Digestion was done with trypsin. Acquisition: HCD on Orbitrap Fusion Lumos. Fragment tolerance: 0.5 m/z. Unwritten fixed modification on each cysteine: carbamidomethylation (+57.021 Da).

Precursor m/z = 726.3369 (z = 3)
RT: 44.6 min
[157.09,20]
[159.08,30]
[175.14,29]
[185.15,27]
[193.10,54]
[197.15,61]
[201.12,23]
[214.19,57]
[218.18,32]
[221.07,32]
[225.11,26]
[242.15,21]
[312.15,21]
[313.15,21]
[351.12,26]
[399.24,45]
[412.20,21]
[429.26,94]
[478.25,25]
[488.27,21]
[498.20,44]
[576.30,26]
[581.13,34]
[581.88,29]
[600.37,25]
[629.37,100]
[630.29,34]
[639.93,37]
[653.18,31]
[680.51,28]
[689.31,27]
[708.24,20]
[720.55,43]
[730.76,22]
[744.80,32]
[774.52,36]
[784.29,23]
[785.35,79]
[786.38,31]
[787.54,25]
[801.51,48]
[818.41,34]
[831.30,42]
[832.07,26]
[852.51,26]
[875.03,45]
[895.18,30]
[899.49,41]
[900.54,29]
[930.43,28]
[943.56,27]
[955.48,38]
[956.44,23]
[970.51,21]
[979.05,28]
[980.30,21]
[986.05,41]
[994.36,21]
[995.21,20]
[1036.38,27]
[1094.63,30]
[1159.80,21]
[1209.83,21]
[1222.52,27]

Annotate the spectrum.
218.18 y2 +AK
429.26 y4 +PN
576.30 y5 +F
689.31 y6 +L
818.41 y7 +E
955.48 y8 +H
478.25 y8 2+
639.93 y10 2+ +HW
774.52 y13 2+ +GPD
831.30 y14 2+ +N
600.37 y15 3+ +H
943.56 y16 2+ +S
629.37 y16 3+
979.05 y17 2+ +A
653.18 y17 3+
221.07 b2 +GY
784.29 b8
1036.38 b10 +DH
1222.52 b11 +W
680.51 b12 2+ +H
744.80 b13 2+ +E
801.51 b14 2+ +L
875.03 b15 2+ +F
980.30 b17 2+ +PN
201.12 y2-NH3
412.20 y4-NH3
193.10 a2
488.27 a5
720.55 precursor-H2O 3+
159.08 imm(W)
956.44 y8 iso1

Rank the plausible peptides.
GYASHNGPDHWHELFPNAK
How sure: high, 99%
Other candidates: n/a

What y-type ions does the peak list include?
y2, y4, y5, y6, y7, y8, y10, y13, y14, y15, y16 and y17.